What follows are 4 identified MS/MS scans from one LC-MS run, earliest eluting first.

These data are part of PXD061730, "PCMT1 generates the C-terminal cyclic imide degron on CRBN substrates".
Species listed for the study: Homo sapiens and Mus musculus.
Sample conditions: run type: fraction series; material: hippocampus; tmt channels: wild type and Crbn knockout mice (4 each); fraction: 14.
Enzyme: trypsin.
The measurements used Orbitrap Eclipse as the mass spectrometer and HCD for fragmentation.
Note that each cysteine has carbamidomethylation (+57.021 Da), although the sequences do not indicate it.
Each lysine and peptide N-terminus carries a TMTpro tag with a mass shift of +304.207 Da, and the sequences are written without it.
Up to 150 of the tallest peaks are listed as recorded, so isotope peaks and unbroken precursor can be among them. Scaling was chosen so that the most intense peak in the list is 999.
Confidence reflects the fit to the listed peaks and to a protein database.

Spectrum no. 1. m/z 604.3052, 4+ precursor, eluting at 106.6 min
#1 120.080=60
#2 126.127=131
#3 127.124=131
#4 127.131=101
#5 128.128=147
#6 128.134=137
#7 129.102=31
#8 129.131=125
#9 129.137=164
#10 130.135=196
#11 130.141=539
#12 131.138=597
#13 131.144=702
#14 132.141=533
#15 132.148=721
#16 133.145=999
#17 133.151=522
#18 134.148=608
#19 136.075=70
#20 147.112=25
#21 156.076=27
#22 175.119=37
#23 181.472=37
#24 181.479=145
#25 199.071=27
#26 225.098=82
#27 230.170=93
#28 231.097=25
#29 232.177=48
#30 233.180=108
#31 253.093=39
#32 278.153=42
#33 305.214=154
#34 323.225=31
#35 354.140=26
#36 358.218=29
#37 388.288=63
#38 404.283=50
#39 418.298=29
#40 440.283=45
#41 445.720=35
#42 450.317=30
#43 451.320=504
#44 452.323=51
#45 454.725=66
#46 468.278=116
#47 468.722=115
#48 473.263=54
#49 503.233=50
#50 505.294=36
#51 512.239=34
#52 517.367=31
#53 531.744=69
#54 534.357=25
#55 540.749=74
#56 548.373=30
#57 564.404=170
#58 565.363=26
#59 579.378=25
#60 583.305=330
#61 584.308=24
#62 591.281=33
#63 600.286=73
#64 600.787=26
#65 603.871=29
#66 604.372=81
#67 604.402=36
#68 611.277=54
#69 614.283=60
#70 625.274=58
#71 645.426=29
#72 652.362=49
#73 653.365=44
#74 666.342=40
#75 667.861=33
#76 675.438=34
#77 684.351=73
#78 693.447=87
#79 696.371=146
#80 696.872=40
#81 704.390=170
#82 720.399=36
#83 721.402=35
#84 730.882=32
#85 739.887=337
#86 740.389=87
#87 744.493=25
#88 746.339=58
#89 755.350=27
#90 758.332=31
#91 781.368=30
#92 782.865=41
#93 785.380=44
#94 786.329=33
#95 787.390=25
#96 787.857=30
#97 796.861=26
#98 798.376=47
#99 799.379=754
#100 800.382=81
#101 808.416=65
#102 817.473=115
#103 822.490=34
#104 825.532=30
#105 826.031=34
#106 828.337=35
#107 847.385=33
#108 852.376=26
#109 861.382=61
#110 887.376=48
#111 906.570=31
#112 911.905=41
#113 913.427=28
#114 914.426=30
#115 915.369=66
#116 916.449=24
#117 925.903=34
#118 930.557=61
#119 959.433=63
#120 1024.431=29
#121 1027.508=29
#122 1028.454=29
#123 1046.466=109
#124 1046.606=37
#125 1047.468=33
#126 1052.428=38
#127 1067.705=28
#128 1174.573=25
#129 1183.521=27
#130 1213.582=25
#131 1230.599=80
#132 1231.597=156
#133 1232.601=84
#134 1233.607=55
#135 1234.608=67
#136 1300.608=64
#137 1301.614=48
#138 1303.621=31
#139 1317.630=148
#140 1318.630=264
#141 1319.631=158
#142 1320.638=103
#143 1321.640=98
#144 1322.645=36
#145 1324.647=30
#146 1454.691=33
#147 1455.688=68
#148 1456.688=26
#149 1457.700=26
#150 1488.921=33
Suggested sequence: YDTDHSGFIETEELK + a sodium ion in place of a proton (+21.982 Da) (site open) - 90%
Matched peaks:
- imm F, 120.080
- tag reporter, 126.127
- tag reporter, 127.124
- tag reporter, 127.131
- tag reporter, 128.128
- tag reporter, 128.134
- tag reporter, 129.131
- tag reporter, 129.137
- tag reporter, 130.135
- tag reporter, 130.141
- tag reporter, 131.138
- tag reporter, 131.144
- tag reporter, 132.141
- tag reporter, 132.148
- tag reporter, 133.145
- tag reporter, 133.151
- tag reporter, 134.148
- imm Y, 136.075
- internal HS, 225.098
- internal TE, 231.097
- internal DH, 253.093
- whole tag, 305.214
- internal TDH, 354.140
- a1, 440.283
- y1, 451.320
- y1 M+1, 452.323
- b1, 468.278
- b5++, 468.722
- b6-H2O++, 503.233
- b6++, 512.239
- b7-H2O++, 531.744
- b7++, 540.749
- y2, 564.404
- b2, 583.305
- b2 M+1, 584.308
- b8++, 614.283
- b3-H2O, 666.342
- y8++, 667.861
- y3-H2O, 675.438
- b3, 684.351
- y3, 693.447
- y9++, 696.371
- y9++ M+1, 696.872
- y10-H2O++, 730.882
- y10++, 739.887
- y10++ M+1, 740.389
- b10++, 746.339
- b4-H2O, 781.368
- b11-H2O++, 787.857
- b11++, 796.861
- b4, 799.379
- b4 M+1, 800.382
- y11++, 808.416
- y4, 822.490
- b12-H2O++, 852.376
- b12++, 861.382
- y13++, 916.449
- b13++, 925.903

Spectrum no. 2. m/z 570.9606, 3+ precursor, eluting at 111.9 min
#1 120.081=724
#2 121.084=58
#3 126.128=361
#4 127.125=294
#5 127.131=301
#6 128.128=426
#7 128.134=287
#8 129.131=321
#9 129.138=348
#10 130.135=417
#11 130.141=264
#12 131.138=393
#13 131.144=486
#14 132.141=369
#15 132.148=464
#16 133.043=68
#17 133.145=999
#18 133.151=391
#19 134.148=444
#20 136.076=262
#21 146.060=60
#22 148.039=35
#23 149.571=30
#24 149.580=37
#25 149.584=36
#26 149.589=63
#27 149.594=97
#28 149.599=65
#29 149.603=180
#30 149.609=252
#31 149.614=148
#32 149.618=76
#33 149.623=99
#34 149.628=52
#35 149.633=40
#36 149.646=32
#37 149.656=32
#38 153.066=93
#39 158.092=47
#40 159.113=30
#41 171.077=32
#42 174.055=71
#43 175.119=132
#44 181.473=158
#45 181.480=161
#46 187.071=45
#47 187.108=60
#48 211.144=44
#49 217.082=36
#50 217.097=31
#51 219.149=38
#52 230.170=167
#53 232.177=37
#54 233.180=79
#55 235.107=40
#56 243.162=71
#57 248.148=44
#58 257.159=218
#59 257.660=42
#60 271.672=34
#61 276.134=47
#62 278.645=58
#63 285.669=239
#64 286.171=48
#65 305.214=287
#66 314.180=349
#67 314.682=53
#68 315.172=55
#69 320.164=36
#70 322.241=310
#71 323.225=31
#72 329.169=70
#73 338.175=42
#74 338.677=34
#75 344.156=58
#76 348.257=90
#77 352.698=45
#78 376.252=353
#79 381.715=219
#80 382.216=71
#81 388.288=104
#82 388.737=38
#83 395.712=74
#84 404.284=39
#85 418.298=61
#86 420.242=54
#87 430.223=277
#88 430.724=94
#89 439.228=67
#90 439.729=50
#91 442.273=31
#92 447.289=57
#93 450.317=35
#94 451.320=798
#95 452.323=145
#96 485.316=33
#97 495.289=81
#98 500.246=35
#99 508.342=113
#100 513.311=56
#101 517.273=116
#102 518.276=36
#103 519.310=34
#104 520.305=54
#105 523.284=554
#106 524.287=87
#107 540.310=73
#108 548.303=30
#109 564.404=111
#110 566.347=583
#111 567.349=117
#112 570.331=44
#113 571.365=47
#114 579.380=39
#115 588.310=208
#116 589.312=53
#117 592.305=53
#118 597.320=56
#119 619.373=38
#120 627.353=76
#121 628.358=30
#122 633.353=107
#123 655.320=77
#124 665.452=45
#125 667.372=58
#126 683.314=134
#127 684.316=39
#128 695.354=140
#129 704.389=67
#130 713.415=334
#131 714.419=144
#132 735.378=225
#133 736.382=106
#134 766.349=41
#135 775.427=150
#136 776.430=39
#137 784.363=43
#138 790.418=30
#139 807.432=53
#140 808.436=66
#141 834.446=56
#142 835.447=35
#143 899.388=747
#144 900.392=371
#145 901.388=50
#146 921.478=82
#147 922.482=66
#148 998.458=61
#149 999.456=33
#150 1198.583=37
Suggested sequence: W[+31.9898]CTDVFDK - 90%
Precursor mass error: +1.1 ppm
Stretches of unproven order: none
Matched peaks:
- imm F, 120.081
- imm F M+1, 121.084
- tag reporter, 126.128
- tag reporter, 127.125
- tag reporter, 127.131
- tag reporter, 128.128
- tag reporter, 128.134
- tag reporter, 129.131
- tag reporter, 129.138
- tag reporter, 130.135
- tag reporter, 130.141
- tag reporter, 131.138
- tag reporter, 131.144
- tag reporter, 132.141
- tag reporter, 132.148
- imm C(cam), 133.043
- tag reporter, 133.145
- tag reporter, 133.151
- tag reporter, 134.148
- whole tag, 305.214
- y1, 451.320
- y1 M+1, 452.323
- a1, 495.289
- b1, 523.284
- b1 M+1, 524.287
- y2, 566.347
- y2 M+1, 567.349
- a2, 655.320
- b2, 683.314
- b2 M+1, 684.316
- y3, 713.415
- y3 M+1, 714.419
- b3-H2O, 766.349
- b3, 784.363
- b4, 899.388
- b4 M+1, 900.392
- b4 M+2, 901.388
- b5, 998.458
- b5 M+1, 999.456

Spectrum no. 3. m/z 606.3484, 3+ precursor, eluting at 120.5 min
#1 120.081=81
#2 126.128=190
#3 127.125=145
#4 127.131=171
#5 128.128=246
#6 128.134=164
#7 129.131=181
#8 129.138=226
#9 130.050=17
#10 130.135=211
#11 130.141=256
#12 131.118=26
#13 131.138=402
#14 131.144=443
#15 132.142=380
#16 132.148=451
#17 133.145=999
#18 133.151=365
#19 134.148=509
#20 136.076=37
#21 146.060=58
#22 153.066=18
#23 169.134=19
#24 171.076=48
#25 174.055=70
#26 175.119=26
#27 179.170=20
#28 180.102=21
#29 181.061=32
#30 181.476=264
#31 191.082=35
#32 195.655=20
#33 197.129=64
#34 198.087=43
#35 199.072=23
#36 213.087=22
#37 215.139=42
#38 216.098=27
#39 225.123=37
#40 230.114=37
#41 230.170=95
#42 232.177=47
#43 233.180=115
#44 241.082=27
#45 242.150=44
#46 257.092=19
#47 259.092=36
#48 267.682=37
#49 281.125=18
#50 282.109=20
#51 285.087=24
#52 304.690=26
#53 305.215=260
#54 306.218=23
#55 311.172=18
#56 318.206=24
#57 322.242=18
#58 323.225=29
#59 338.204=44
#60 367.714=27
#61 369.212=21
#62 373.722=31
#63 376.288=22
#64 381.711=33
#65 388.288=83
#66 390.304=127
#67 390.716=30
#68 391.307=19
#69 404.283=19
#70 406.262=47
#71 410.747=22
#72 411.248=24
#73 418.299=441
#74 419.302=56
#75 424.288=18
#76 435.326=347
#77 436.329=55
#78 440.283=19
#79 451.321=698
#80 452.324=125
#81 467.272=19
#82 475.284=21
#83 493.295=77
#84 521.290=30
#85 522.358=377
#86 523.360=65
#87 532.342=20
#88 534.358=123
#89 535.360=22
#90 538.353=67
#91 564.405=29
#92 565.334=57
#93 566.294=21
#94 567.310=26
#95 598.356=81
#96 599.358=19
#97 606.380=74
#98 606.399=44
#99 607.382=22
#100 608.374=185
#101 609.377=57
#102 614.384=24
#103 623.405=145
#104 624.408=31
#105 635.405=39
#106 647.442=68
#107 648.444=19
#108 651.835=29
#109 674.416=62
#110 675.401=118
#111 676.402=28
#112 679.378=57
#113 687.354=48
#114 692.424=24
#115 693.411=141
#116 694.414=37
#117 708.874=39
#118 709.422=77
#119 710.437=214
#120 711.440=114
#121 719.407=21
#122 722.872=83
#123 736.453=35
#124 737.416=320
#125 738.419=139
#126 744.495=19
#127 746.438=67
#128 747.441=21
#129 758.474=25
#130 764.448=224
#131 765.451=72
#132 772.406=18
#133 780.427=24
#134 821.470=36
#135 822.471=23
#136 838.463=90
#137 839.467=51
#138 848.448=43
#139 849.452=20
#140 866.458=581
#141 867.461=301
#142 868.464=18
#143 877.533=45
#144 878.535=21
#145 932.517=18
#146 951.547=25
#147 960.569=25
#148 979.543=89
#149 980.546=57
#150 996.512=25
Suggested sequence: LW[+3.9949]EELQSTAK - 90%
Precursor mass error: +0.3 ppm
Taxon: Mus musculus
Stretches of unproven order: none
Matched peaks:
- tag reporter, 126.128
- tag reporter, 127.125
- tag reporter, 127.131
- tag reporter, 128.128
- tag reporter, 128.134
- tag reporter, 129.131
- tag reporter, 129.138
- tag reporter, 130.135
- tag reporter, 130.141
- tag reporter, 131.138
- tag reporter, 131.144
- tag reporter, 132.142
- tag reporter, 132.148
- tag reporter, 133.145
- tag reporter, 133.151
- tag reporter, 134.148
- internal QS-H2O, 198.087
- internal QS, 216.098
- internal EE-H2O, 241.082
- internal LQ, 242.150
- internal EE, 259.092
- whole tag, 305.215
- whole tag M+1, 306.218
- a1, 390.304
- a1 M+1, 391.307
- y5-H2O++, 410.747
- b1, 418.299
- b1 M+1, 419.302
- y1, 451.321
- y1 M+1, 452.324
- y2, 522.358
- y2 M+1, 523.360
- b2, 608.374
- b2 M+1, 609.377
- y3, 623.405
- y3 M+1, 624.408
- y4-H2O, 692.424
- y4-NH3, 693.411
- y4-NH3 M+1, 694.414
- a3, 709.422
- y4, 710.437
- y4 M+1, 711.440
- b3-H2O, 719.407
- b3, 737.416
- b3 M+1, 738.419
- y5-NH3, 821.470
- y5-NH3 M+1, 822.471
- a4, 838.463
- a4 M+1, 839.467
- b4-H2O, 848.448
- b4-H2O M+1, 849.452
- b4, 866.458
- b4 M+1, 867.461
- b4 M+2, 868.464
- a5, 951.547
- b5, 979.543
- b5 M+1, 980.546

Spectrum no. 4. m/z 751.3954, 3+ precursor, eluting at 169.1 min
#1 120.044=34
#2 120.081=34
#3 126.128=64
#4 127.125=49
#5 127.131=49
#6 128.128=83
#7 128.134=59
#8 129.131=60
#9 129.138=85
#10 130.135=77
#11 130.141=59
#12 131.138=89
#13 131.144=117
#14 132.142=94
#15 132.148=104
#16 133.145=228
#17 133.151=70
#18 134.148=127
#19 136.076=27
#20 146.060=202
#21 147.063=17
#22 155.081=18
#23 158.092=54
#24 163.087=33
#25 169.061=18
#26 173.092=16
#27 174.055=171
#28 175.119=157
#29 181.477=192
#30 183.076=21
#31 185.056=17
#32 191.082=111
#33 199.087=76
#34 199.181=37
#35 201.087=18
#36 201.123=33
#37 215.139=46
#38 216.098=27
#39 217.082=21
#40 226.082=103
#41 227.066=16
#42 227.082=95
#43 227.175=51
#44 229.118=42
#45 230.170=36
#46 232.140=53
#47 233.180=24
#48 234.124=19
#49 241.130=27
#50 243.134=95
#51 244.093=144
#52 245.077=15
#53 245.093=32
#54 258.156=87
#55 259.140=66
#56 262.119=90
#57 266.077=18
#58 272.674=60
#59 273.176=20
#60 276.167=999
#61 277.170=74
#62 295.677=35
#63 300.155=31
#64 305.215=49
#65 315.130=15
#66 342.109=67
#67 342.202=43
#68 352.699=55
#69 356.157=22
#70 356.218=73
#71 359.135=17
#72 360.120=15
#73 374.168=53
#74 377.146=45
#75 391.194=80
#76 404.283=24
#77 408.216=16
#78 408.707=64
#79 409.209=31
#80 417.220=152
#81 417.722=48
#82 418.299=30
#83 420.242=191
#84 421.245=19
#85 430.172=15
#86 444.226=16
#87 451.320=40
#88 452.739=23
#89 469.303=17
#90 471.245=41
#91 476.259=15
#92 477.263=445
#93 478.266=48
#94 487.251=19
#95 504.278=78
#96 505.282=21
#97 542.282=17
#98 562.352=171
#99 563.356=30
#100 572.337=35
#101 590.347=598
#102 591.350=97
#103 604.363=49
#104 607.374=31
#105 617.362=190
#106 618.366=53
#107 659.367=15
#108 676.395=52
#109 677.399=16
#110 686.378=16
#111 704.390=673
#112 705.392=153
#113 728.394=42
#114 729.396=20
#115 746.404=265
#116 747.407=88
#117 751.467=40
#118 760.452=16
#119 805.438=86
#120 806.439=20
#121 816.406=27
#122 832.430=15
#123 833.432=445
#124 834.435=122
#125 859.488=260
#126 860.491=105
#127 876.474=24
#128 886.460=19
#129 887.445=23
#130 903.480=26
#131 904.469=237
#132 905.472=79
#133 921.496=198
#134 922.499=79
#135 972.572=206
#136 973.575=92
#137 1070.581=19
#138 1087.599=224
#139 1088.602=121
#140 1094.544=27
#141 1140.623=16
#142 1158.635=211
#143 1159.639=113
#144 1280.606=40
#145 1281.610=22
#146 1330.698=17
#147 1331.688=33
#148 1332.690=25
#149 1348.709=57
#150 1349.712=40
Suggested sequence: DGLNEAW[+3.9949]ADLLELIDTR - 90%
Precursor mass error: -0.6 ppm
Stretches of unproven order: none
Matched peaks:
- tag reporter, 126.128
- tag reporter, 127.125
- tag reporter, 127.131
- tag reporter, 128.128
- tag reporter, 128.134
- tag reporter, 129.131
- tag reporter, 129.138
- tag reporter, 130.135
- tag reporter, 130.141
- tag reporter, 131.138
- tag reporter, 131.144
- tag reporter, 132.142
- tag reporter, 132.148
- tag reporter, 133.145
- tag reporter, 133.151
- tag reporter, 134.148
- y1-NH3, 158.092
- internal EA-CO, 173.092
- y1, 175.119
- internal EA-H2O, 183.076
- internal LL-CO, 199.181
- internal EA, 201.087
- internal DL-CO, 201.123
- internal LE-CO, 215.139
- internal NE-CO, 216.098
- internal DT, 217.082
- internal NE-H2O, 226.082
- internal LL, 227.175
- internal DL, 229.118
- internal AW[+3.9949]-CO, 234.124
- internal LE, 243.134
- internal NE, 244.093
- y2-H2O, 258.156
- y2-NH3, 259.140
- internal AW[+3.9949], 262.119
- y2, 276.167
- y2 M+1, 277.170
- internal ADL, 300.155
- whole tag, 305.215
- internal NEA, 315.130
- internal DLL, 342.202
- internal LLE, 356.218
- y3-NH3, 374.168
- internal W[+3.9949]AD, 377.146
- y3, 391.194
- b1, 420.242
- b1 M+1, 421.245
- internal LLEL, 469.303
- internal DLLE, 471.245
- b2, 477.263
- b2 M+1, 478.266
- y4-NH3, 487.251
- y4, 504.278
- y4 M+1, 505.282
- a3, 562.352
- a3 M+1, 563.356
- b3-H2O, 572.337
- b3, 590.347
- b3 M+1, 591.350
- y5, 617.362
- y5 M+1, 618.366
- a4, 676.395
- a4 M+1, 677.399
- b4-H2O, 686.378
- b4, 704.390
- b4 M+1, 705.392
- y6-H2O, 728.394
- y6-H2O M+1, 729.396
- y6, 746.404
- y6 M+1, 747.407
- a5, 805.438
- a5 M+1, 806.439
- b5-NH3, 816.406
- b5, 833.432
- b5 M+1, 834.435
- y7, 859.488
- y7 M+1, 860.491
- a6, 876.474
- b6-H2O, 886.460
- b6-NH3, 887.445
- b6, 904.469
- b6 M+1, 905.472
- y8, 972.572
- y8 M+1, 973.575
- y9-NH3, 1070.581
- y9, 1087.599
- y9 M+1, 1088.602
- b7, 1094.544
- y10-H2O, 1140.623
- y10, 1158.635
- y10 M+1, 1159.639
- b9, 1280.606
- b9 M+1, 1281.610
- y11-H2O, 1330.698
- y11-NH3, 1331.688
- y11-NH3 M+1, 1332.690
- y11, 1348.709
- y11 M+1, 1349.712